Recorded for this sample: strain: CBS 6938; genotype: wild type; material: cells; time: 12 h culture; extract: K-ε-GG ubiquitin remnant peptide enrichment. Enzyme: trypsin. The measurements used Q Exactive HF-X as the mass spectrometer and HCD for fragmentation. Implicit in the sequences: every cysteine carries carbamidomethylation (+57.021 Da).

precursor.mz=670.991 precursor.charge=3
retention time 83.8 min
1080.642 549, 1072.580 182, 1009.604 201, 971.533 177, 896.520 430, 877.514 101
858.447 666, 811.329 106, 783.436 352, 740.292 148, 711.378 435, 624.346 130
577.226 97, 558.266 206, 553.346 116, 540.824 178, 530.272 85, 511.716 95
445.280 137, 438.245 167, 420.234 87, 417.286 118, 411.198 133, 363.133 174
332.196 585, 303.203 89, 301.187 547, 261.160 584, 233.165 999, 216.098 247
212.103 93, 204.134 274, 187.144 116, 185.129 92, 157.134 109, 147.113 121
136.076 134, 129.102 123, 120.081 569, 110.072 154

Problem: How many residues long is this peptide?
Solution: Peptide length = 18 residues.

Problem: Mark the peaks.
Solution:
- y1 +K, 147.113
- y2 +G, 204.134
- y3 +P, 301.187
- y4 +H, 438.245
- y6 +SV, 624.346
- y7 +S, 711.378
- y8 +F, 858.447
- y9 +L, 971.533
- y10 +T, 1072.580
- b2 +TN, 216.098
- b3 +M[Oxidation], 363.133
- b5 +VD, 577.226
- b6 +Y, 740.292
- b7 +A, 811.329
- y1-H2O, 129.102
- y4-H2O, 420.234
- internal SSVH, 411.198
- Imm-H, 110.072
- Imm-F, 120.081
- Imm-Y, 136.076

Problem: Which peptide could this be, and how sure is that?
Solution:
1. TNM[Oxidation]VDYAQTLFSSVHPGK 0.99
Likely interfering peptide: FIAILTEHLVGK/2 at m/z 670.90, with b2 261.160, y3 303.203, b3 332.196, b4 445.280, y5 553.346, y7 783.436, y8 896.520, y9 1009.604, y10 1080.642